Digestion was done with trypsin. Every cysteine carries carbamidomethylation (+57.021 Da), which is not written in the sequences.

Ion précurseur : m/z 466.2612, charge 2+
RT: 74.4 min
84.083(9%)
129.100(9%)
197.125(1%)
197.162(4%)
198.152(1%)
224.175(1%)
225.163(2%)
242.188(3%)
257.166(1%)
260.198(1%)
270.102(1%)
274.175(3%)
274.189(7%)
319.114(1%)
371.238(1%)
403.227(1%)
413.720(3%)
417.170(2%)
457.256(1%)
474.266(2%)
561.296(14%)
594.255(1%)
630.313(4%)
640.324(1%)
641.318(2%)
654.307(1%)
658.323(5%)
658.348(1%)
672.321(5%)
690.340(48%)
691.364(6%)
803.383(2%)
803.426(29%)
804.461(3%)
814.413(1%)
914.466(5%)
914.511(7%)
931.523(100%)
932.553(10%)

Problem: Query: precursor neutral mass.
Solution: Result 930.508 Da; calc: (m/z − 1.00728) × 2.

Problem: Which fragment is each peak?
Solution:
  274.189 y2
  403.227 y3
  474.266 y4
  561.296 y5
  690.340 y6
  803.426 y7
  242.188 b2
  658.348 b6
  672.321 y6-H2O
  224.175 b2-H2O
  225.163 b2-NH3
  640.324 b6-H2O
  641.318 b6-NH3
  457.256 precursor-H2O++
  931.523 precursor

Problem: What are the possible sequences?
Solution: KIESAEVR
Match probability: 99%
Runners-up: nothing close

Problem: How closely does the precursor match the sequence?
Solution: Calculation gives m/z 466.2640, hence an error of -6.0 ppm.

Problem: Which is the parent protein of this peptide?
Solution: Probable ATP-binding protein YbiT (B0X41_02660, A0AB36KGP9, Helicobacter pylori), residues 413 to 420; it is shared, with other genes numbering 35.

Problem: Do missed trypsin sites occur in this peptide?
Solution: Total missed: 1 (after K1).